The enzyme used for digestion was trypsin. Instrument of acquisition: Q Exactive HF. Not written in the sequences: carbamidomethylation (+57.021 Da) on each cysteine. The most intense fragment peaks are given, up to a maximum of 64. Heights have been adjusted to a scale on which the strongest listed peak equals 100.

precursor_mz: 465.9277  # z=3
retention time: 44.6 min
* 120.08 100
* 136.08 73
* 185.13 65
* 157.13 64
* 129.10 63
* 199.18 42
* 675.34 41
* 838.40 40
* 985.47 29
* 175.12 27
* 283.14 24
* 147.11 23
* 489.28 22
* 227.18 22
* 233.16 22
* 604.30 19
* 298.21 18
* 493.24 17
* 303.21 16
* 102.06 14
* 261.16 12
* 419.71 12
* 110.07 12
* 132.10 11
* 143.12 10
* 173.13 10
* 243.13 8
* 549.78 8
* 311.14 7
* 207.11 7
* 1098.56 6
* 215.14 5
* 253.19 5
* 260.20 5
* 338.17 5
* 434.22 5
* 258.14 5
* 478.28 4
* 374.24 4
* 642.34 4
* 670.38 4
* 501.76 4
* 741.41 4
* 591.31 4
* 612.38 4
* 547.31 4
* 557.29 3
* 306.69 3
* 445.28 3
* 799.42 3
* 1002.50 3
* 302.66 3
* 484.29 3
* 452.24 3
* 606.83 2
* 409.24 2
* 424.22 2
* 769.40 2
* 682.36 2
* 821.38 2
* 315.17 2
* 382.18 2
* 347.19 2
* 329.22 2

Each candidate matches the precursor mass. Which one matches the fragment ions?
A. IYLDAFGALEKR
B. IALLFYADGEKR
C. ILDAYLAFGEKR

Which one? B, IALLFYADGEKR. Matched b and y ions by option: 2 for A, 15 for B and 4 for C.

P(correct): 99%
Fragment assignments: 102.06 = imm E | 120.08 = imm F | 136.08 = imm Y | 157.13 = a2 | 175.12 = y1 | 185.13 = b2 | 199.18 = int LL-CO | 227.18 = int LL | 233.16 = int LF-CO | 258.14 = int EK | 261.16 = int LF | 283.14 = int FY-CO | 298.21 = b3 | 302.66 = y5²⁺ | 303.21 = y2 | 311.14 = int FY | 315.17 = int GEK | 338.17 = y6²⁺ | 374.24 = int LLF | 382.18 = int FYA | 419.71 = y7²⁺ | 424.22 = int LFY | 445.28 = int ALLF | 489.28 = y4 | 493.24 = y8²⁺ | 549.78 = y9²⁺ | 604.30 = y5 | 675.34 = y6 | 821.38 = y7-NH3 | 838.40 = y7 | 985.47 = y8 | 1098.56 = y9